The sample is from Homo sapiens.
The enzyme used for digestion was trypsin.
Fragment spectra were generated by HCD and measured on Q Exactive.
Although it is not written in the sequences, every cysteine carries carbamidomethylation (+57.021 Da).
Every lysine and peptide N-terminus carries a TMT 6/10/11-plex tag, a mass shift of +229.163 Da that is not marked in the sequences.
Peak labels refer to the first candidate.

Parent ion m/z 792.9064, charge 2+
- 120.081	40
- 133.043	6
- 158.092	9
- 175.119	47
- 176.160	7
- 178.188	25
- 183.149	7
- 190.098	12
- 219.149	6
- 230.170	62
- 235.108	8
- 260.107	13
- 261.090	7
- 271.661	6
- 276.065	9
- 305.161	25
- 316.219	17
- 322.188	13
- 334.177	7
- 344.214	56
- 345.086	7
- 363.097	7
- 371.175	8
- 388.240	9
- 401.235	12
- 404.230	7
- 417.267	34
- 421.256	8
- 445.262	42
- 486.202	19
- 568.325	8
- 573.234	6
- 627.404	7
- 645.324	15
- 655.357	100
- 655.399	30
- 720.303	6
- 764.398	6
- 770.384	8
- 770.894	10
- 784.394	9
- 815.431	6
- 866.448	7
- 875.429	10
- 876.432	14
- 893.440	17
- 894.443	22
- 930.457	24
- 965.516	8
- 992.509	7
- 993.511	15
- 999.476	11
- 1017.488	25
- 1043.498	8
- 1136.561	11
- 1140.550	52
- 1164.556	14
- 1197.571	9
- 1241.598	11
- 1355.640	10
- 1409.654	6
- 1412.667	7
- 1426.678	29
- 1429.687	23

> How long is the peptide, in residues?
It contains 11 residues.

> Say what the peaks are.
- 175.119: y1 +R
- 322.188: y2 +F
- 421.256: y3 +V
- 568.325: y4 +F
- 655.357: y5 +S
- 770.384: y6 +D
- 1043.498: y8 +LC
- 1140.550: y9 +P
- 1241.598: y10 +T
- 344.214: b1 +N
- 445.262: b2 +T
- 655.399: b4 +PL
- 815.431: b5 +C
- 930.457: b6 +D
- 1017.488: b7 +S
- 1164.556: b8 +F
- 158.092: y1-NH3
- 305.161: y2-NH3
- 404.230: y3-NH3
- 999.476: b7-H2O
- 316.219: a1
- 417.267: a2
- 627.404: a4
- 1136.561: a8
- 784.394: prec-NH3(2+)
- 235.108: internal SF
- 276.065: internal CD
- 334.177: internal SFV
- 345.086: internal CDS-H2O
- 363.097: internal CDS
- 371.175: internal PLC
- 486.202: internal PLCD
- 573.234: internal PLCDS
- 720.303: internal PLCDSF
- 120.081: Imm-F
- 133.043: Imm-C(cam)
- 230.170: whole tag

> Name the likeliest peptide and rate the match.
1. NTPLCDSFVFR [0.99]